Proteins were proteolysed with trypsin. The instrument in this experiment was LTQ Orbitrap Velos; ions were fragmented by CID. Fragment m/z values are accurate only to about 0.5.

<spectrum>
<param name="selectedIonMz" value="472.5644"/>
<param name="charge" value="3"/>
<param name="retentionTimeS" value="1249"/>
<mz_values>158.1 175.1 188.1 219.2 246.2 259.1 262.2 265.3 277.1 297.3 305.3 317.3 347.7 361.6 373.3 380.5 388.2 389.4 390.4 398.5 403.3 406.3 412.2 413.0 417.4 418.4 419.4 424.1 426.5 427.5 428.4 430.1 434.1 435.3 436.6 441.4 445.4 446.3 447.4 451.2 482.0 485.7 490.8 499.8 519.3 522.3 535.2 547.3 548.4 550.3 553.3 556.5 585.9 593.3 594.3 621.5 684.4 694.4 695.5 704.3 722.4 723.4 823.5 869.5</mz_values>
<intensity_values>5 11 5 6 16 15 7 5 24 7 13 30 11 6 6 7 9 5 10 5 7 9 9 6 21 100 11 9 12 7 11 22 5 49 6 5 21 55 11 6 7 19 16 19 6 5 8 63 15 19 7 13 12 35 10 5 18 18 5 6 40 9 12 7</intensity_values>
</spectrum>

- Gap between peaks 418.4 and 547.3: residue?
  The difference is 128.9, which corresponds to glutamate (E), residue mass 129.0.

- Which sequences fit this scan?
  [+304.2054]-LEM[+15.9949]EM[+15.9949]EAAR
Conf.: 0.99

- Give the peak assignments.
  y1 175.1, y2 246.2, y3 317.3, y4 446.3, y5 593.3, y5++ 297.3, y6 722.4, y7 869.5, y7++ 435.3, y8++ 499.8, b1 418.4, b2 547.3, b3 694.4, b4 823.5, b4++ 412.2, b5++ 485.7, b6++ 550.3, b7++ 585.9, b8++ 621.5, y1-NH3 158.1, y6-H2O 704.3, y8-H2O++ 490.8, b4-H2O++ 403.3, a1 390.4, a2 519.3, b1 13C 419.4, y4 13C 447.4, b2 13C 548.4, y5 13C 594.3, b3 13C 695.5, y6 13C 723.4

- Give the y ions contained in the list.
  y1, y2, y3, y4, y5, y6, y7 and y8.

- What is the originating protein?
  Non-POU domain-containing octamer-binding protein (Nono, Q5FVM4, Rattus norvegicus), residues 301 to 309; number of other genes with the same peptide: 1.

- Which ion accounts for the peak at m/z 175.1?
  m/z 175.1 represents y1, namely the last residue (R), charge 1+.